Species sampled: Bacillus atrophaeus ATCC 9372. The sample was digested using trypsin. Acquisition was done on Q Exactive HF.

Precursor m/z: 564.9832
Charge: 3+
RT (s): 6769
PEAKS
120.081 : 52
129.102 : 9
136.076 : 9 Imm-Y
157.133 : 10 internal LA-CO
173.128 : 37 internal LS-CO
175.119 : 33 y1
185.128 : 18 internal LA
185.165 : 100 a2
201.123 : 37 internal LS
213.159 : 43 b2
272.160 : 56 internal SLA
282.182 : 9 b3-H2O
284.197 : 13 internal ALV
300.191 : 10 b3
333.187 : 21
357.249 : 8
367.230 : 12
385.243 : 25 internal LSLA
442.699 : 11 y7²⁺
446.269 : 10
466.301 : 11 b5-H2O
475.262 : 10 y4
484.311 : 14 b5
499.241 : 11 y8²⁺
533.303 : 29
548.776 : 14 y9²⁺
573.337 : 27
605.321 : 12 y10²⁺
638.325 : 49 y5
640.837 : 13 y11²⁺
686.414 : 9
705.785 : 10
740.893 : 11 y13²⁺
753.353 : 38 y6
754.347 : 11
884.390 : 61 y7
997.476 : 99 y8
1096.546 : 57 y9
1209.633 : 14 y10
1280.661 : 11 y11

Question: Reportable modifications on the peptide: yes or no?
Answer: No modification to report.

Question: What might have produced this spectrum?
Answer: VLSLALVLMDYGKDR
Match confidence: firm
Other contenders: -